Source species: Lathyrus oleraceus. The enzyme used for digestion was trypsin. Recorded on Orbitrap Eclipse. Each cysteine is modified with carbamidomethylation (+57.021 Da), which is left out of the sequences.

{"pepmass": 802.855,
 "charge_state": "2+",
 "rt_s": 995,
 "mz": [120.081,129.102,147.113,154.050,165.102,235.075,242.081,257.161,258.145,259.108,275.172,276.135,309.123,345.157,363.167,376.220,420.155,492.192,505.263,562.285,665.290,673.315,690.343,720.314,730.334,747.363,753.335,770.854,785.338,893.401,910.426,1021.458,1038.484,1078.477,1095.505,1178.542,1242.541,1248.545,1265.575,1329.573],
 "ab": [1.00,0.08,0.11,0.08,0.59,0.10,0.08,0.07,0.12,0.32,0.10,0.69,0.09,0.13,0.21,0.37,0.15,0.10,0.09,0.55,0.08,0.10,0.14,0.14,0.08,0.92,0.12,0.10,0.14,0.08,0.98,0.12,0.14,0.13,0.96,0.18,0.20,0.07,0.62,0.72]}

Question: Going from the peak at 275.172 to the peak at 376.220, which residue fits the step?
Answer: With a residue mass of 101.048, threonine (T) matches the gap of 101.048.

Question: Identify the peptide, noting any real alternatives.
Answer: FQSM[Oxidation]GQYGQGETQK
Confidence: 99%
Lower-ranked matches: nothing close

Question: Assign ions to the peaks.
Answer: {"y1": 147.113, "y2": 275.172, "y3": 376.220, "y4": 505.263, "y5": 562.285, "y6": 690.343, "y7": 747.363, "y8": 910.426, "y9": 1038.484, "y10": 1095.505, "y11": 1242.541, "y12": 1329.573, "y12 2+": 665.290, "b2": 276.135, "b3": 363.167, "y1-H2O": 129.102, "y2-H2O": 257.161, "y2-NH3": 258.145, "y6-NH3": 673.315, "y7-NH3": 730.334, "y8-NH3": 893.401, "y9-NH3": 1021.458, "y10-NH3": 1078.477, "y11-CH4SO": 1178.542, "y12-CH4SO": 1265.575, "y13-H2O 2+": 720.314, "b2-NH3": 259.108, "b3-H2O": 345.157, "b4-H2O": 492.192, "p-CH4SO 2+": 770.854, "SM[Oxidation] internal": 235.075, "QSM[Oxidation]G internal": 420.155, "immonium F": 120.081}

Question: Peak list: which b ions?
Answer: b2 and b3.

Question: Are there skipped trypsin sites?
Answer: None.